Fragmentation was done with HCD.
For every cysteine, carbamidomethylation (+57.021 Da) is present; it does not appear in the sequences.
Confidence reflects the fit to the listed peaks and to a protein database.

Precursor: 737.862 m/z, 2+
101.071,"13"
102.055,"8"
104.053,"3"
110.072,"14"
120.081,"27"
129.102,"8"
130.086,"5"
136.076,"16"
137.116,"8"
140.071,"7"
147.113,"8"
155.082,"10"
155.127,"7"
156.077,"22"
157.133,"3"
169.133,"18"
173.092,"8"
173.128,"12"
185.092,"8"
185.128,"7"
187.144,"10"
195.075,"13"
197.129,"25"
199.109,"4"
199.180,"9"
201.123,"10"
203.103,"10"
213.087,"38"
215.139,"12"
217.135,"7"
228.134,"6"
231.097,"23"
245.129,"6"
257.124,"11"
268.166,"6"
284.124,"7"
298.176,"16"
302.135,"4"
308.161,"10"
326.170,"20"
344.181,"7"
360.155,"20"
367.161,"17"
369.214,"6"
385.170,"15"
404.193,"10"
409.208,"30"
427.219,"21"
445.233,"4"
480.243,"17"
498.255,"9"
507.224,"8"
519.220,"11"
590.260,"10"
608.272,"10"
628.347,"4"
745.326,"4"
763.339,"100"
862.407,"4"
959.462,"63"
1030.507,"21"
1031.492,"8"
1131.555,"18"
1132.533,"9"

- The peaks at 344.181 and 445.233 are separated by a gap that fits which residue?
  The distance between the peaks is 101.052, which fits the residue mass of threonine (T), 101.048.

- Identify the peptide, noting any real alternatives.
  ETITAPVPFDFTH, probability 99%

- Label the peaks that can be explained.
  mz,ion
102.06,a1
110.07,imm. H
120.08,imm. F
155.08,int TA-H2O
156.08,y1
169.13,int PV-CO
173.09,int TA
187.14,int TI-CO
197.13,int PV
203.10,a2
213.09,b2-H2O
215.14,int TI
217.14,int PF-CO
231.10,b2
245.13,int PF
257.12,y2
268.17,int APV
326.17,b3-H2O
344.18,b3
360.16,int PFD
369.21,int TAPV
404.19,y3
427.22,b4-H2O
445.23,b4
498.26,b5-H2O
507.22,int PFDF
519.22,y4
608.27,int PFDFT
745.33,y6-H2O
763.34,y6
862.41,y7
959.46,y8
1030.51,y9
1131.56,y10